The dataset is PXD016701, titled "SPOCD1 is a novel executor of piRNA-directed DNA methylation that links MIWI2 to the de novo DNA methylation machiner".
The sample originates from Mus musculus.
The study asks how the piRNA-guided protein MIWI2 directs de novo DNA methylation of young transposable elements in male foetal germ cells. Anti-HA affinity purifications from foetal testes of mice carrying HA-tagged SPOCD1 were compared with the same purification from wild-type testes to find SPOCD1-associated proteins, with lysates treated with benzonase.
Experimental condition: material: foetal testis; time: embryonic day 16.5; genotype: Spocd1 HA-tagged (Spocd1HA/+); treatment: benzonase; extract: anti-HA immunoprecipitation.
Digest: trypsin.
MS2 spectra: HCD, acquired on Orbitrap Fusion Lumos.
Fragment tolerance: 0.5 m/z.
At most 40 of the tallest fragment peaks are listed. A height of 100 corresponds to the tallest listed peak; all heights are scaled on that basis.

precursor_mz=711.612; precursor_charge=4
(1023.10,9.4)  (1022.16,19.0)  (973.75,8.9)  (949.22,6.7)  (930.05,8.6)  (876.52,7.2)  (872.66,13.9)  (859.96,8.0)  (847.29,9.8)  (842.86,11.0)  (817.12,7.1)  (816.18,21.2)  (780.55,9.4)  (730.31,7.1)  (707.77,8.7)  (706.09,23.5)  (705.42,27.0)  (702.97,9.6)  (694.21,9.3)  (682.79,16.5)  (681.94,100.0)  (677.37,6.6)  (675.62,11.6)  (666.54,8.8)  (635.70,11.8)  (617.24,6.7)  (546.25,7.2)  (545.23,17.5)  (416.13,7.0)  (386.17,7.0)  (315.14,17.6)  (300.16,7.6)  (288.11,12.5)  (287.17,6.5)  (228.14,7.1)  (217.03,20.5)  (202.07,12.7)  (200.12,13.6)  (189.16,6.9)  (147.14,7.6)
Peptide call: TDAQSNLAPSDLAEVKDLNTSKPSVDK (99%)
Mods: none | Calculated monoisotopic mass: 2842.4196 Da | Explained intensity: 59% | Bond coverage: 14 of 26 | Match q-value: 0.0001 | Species: Mus musculus | Precursor neutral mass: 2842.419 Da
Fragment assignments: y1+ (147.14) | a2+ (189.16) | b2+ (217.03) | b3+ (288.11) | b4+ (416.13) | y5+ (545.23) | y5+ M+1 (546.25) | b6+ (617.24) | y12++ (666.54) | y19+++ (681.94) | y20+++ (705.42) | b7+ (730.31) | y14++ (780.55) | y15++ (816.18) | y16++ (872.66) | y25+++ (876.52) | y17++ (930.05) | y18++ (973.75) | y19++ (1022.16)